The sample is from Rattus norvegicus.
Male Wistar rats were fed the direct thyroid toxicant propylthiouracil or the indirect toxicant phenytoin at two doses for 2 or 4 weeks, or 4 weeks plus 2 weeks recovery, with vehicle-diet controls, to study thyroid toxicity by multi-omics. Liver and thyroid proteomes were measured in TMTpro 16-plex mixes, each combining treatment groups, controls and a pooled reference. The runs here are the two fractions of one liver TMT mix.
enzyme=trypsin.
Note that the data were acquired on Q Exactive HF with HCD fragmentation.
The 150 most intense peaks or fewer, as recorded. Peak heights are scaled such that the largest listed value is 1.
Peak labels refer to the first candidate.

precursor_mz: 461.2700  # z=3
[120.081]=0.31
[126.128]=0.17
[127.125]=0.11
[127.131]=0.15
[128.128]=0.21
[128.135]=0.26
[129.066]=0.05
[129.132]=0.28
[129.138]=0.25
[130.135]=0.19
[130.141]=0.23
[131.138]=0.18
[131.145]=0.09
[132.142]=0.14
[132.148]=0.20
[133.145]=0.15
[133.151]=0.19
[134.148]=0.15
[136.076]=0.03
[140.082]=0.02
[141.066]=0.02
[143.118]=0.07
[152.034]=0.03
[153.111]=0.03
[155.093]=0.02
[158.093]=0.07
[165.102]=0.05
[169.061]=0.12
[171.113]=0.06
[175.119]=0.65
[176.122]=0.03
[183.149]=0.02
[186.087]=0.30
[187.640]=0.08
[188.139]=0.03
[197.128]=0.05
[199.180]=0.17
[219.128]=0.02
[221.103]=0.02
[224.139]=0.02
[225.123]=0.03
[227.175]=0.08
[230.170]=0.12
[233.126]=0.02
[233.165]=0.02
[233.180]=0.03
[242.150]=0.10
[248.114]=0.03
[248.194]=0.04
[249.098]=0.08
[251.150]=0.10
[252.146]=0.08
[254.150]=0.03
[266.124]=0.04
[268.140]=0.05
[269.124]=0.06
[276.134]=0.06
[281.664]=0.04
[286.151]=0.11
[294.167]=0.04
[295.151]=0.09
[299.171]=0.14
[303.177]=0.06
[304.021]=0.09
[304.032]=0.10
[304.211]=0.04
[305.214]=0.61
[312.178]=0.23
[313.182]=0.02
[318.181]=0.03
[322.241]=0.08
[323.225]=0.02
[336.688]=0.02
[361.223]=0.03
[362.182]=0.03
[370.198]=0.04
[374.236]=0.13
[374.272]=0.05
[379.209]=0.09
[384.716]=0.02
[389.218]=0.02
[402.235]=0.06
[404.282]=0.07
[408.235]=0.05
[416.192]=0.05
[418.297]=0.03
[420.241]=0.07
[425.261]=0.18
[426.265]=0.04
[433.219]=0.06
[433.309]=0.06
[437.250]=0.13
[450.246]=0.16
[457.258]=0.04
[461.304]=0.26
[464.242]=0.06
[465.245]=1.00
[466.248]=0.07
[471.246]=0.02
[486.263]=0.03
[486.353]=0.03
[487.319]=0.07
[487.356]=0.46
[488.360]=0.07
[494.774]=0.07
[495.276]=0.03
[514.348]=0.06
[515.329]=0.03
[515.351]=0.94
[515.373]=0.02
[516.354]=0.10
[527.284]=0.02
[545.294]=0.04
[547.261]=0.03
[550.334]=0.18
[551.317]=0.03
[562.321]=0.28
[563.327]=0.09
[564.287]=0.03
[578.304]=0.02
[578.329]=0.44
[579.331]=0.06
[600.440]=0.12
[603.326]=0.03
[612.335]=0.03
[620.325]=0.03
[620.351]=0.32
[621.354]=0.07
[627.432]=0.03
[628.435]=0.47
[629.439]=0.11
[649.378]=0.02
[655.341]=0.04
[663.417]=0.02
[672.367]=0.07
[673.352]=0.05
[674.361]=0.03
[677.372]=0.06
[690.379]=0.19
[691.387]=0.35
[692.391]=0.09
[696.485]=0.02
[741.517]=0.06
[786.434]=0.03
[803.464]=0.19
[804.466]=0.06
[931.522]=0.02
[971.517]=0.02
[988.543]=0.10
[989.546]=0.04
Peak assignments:
175.119,y1+
303.177,y2+
450.246,y3+
620.351,y5+
691.387,y6+
465.245,b1+
578.329,b2+
158.093,y1-NH3+
286.151,y2-NH3+
433.219,y3-NH3+
603.326,y5-NH3+
437.250,a1+
550.334,a2+
663.417,a3+
242.150,int. LAG
318.181,int. GLF
389.218,int. LFQ
120.081,Imm-F
305.214,tag ion
126.128,tag reporter
127.125,tag reporter
127.131,tag reporter
128.128,tag reporter
128.135,tag reporter
129.132,tag reporter
129.138,tag reporter
130.135,tag reporter
130.141,tag reporter
131.138,tag reporter
131.145,tag reporter
132.142,tag reporter
132.148,tag reporter
133.145,tag reporter
133.151,tag reporter
134.148,tag reporter
176.122,y1+ isotope
466.248,b1+ isotope
579.331,b2+ isotope
621.354,y5+ isotope
692.391,y6+ isotope
Possible peptides:
1) [TMTpro]-C[Carbamidomethyl]LLAGLFQR [very high]
Formula: C56[13C]7H105N15[15N]2O15S | Monoisotopic mass: 1380.7872 Da | Matched intensity: 48% | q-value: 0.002 | Stretches of unproven order: G5-L6